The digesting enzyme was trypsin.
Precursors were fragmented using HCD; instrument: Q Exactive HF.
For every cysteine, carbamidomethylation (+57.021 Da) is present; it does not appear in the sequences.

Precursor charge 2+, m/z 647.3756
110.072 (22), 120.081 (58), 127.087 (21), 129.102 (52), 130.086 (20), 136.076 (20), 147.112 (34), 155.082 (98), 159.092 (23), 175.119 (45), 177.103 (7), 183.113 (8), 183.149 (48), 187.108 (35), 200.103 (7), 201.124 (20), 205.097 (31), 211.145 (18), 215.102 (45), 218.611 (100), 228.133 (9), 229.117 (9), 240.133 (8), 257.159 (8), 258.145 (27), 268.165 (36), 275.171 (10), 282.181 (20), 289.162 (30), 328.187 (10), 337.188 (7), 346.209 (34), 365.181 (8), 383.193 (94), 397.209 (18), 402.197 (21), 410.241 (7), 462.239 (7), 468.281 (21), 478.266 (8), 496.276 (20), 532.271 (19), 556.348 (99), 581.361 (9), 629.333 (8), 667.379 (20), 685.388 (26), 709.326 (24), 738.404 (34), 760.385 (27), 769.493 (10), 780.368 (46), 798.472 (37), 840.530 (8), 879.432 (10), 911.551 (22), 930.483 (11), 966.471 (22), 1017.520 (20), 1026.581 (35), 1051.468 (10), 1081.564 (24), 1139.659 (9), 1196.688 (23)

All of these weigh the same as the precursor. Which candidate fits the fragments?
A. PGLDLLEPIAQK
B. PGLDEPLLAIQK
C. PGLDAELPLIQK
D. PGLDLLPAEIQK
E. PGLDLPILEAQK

Choice A (PGLDLLEPIAQK). Tally of matched b and y ions: 15 for A, 9 for B, 10 for C, 12 for D and 12 for E.

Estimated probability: 0.99
Ion assignments:
ion	m/z
y5	556.348
b2	155.082
b4	383.193
y1-H2O	129.102
internal PI-CO	183.149
y7	798.472
b3	268.165
y9	1026.581
b7	738.404
y1	147.112
y3	346.209
y2-NH3	258.145
y6	685.388
y11	1196.688
y8	911.551
a2	127.087
a5	468.281
internal PIA	282.181
b5	496.276
y6-H2O	667.379
internal LD-CO	201.124
y1-NH3	130.086
internal PI	211.145
y2	275.171
internal LD	229.117
y10	1139.659
b4-H2O	365.181
y2-H2O	257.159
b5-H2O	478.266
internal PIAQ	410.241
internal AQ	200.103